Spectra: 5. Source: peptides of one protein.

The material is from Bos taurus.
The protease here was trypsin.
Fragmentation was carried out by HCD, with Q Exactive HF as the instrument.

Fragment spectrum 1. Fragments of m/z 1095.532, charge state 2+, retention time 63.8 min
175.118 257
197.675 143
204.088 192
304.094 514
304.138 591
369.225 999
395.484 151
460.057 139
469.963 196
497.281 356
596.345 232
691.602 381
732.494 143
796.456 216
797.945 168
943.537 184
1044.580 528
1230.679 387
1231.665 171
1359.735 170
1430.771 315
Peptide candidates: {"AVDEDTEAESVTFTVVQPPR": 0.99}
Peak labels:
175.118 257 y1
197.675 143 unassigned
204.088 192 unassigned
304.094 514 unassigned
304.138 591 unassigned
369.225 999 y3
395.484 151 unassigned
460.057 139 unassigned
469.963 196 unassigned
497.281 356 y4
596.345 232 y5
691.602 381 unassigned
732.494 143 unassigned
796.456 216 y7
797.945 168 unassigned
943.537 184 y8
1044.580 528 y9
1230.679 387 y11
1231.665 171 unassigned
1359.735 170 y12
1430.771 315 y13

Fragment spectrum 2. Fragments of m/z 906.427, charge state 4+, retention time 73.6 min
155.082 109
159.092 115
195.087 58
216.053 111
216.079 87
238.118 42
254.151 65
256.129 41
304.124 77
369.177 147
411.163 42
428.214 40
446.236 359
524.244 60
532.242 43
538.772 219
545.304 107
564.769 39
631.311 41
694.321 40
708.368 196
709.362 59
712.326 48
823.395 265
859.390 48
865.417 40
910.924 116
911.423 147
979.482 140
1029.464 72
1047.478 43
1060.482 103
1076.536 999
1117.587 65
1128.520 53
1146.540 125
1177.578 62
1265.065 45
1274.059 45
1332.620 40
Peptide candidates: {"HGTDLSTFTSVWC(+57.02)ATRPSDPASATPGVDYVPSSR": 0.99}
Peak labels:
155.082 109 internal PG
159.092 115 Imm-W
195.087 58 b2
216.053 111 unassigned
216.079 87 unassigned
238.118 42 internal PAS-H2O
254.151 65 internal PGV
256.129 41 internal PAS
304.124 77 unassigned
369.177 147 internal PGVD
411.163 42 b4
428.214 40 internal PASAT
446.236 359 y4
524.244 60 b5
532.242 43 internal PGVDY
538.772 219 y10²⁺
545.304 107 y5
564.769 39 b11-H2O²⁺
631.311 41 internal PGVDYV
694.321 40 b7-H2O
708.368 196 y6
709.362 59 unassigned
712.326 48 b7
823.395 265 y7
859.390 48 b8
865.417 40 unassigned
910.924 116 b16²⁺
911.423 147 b16²⁺ isotope
979.482 140 y9
1029.464 72 b10-H2O
1047.478 43 b10
1060.482 103 b19²⁺
1076.536 999 y10
1117.587 65 unassigned
1128.520 53 b11-H2O
1146.540 125 b11
1177.578 62 y11
1265.065 45 b24-H2O²⁺
1274.059 45 unassigned
1332.620 40 b12

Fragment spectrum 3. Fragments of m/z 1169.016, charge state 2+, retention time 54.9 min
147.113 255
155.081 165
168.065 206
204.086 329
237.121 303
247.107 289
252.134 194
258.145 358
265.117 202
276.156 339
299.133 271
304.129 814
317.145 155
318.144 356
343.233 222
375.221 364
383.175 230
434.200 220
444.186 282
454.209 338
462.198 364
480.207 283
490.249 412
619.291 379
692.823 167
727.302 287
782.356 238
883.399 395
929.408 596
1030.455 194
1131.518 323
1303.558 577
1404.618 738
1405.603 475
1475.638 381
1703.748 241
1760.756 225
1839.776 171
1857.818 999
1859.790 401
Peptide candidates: {"YTAGSPGPMATGDTFTYEDVEK": 0.99}
Peak labels:
147.113 255 y1
155.081 165 internal PG
168.065 206 unassigned
204.086 329 unassigned
237.121 303 a2
247.107 289 b2-H2O
252.134 194 internal PGP
258.145 358 y2-H2O
265.117 202 b2
276.156 339 y2
299.133 271 internal GSPG
304.129 814 internal MAT
317.145 155 internal TAGS
318.144 356 b3-H2O
343.233 222 unassigned
375.221 364 y3
383.175 230 internal PGPM
434.200 220 unassigned
444.186 282 unassigned
454.209 338 internal PGPMA
462.198 364 b5-H2O
480.207 283 b5
490.249 412 y4
619.291 379 y5
692.823 167 unassigned
727.302 287 unassigned
782.356 238 y6
883.399 395 y7
929.408 596 y17²⁺
1030.455 194 y8
1131.518 323 y9
1303.558 577 y11
1404.618 738 y12
1405.603 475 unassigned
1475.638 381 y13
1703.748 241 y15
1760.756 225 y16
1839.776 171 y17-H2O
1857.818 999 y17
1859.790 401 unassigned

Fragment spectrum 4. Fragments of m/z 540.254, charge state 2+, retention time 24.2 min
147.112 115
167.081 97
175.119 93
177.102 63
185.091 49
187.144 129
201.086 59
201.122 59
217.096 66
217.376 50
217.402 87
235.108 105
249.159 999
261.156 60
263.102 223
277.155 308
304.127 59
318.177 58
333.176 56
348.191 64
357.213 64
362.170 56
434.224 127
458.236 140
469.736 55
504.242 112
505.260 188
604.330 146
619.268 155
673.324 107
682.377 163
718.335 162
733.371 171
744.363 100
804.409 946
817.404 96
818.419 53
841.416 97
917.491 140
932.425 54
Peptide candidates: {"FDVVDGEGNK": 0.99}
Peak labels:
147.112 115 y1
167.081 97 unassigned
175.119 93 unassigned
177.102 63 unassigned
185.091 49 unassigned
187.144 129 unassigned
201.086 59 unassigned
201.122 59 unassigned
217.096 66 unassigned
217.376 50 unassigned
217.402 87 unassigned
235.108 105 a2
249.159 999 unassigned
261.156 60 y2
263.102 223 b2
277.155 308 unassigned
304.127 59 unassigned
318.177 58 y3
333.176 56 unassigned
348.191 64 unassigned
357.213 64 unassigned
362.170 56 b3
434.224 127 unassigned
458.236 140 unassigned
469.736 55 unassigned
504.242 112 y5
505.260 188 unassigned
604.330 146 unassigned
619.268 155 y6
673.324 107 unassigned
682.377 163 unassigned
718.335 162 y7
733.371 171 unassigned
744.363 100 unassigned
804.409 946 unassigned
817.404 96 y8
818.419 53 unassigned
841.416 97 unassigned
917.491 140 unassigned
932.425 54 y9
Looks chimeric with: YLAEVATGEK (2+), giving b2 277.155, y3 333.176, b3 348.191, y4 434.224, y5 505.260, y6 604.330, y7 733.371, y8 804.409, y9 917.491

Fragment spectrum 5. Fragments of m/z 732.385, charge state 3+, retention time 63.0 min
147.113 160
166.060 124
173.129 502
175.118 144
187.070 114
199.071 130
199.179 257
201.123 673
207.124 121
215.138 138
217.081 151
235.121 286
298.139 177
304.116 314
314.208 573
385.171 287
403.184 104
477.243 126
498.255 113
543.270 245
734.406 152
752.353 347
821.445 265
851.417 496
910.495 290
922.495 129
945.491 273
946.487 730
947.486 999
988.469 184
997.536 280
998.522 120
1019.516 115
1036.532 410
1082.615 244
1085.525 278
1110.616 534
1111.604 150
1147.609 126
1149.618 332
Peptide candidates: {"ITLRPVDDSLPHVQNFGMR": 0.99}
Peak labels:
147.113 160 unassigned
166.060 124 unassigned
173.129 502 unassigned
175.118 144 y1
187.070 114 unassigned
199.071 130 unassigned
199.179 257 unassigned
201.123 673 unassigned
207.124 121 unassigned
215.138 138 b2
217.081 151 unassigned
235.121 286 unassigned
298.139 177 unassigned
304.116 314 unassigned
314.208 573 unassigned
385.171 287 unassigned
403.184 104 unassigned
477.243 126 unassigned
498.255 113 unassigned
543.270 245 y9²⁺
734.406 152 unassigned
752.353 347 y6
821.445 265 unassigned
851.417 496 y7
910.495 290 b8
922.495 129 unassigned
945.491 273 b17²⁺
946.487 730 unassigned
947.486 999 unassigned
988.469 184 y8
997.536 280 b9
998.522 120 unassigned
1019.516 115 unassigned
1036.532 410 unassigned
1082.615 244 a10
1085.525 278 y9
1110.616 534 b10
1111.604 150 unassigned
1147.609 126 unassigned
1149.618 332 unassigned

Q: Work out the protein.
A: Fraser extracellular matrix complex subunit 1 (FRAS1, F1N740).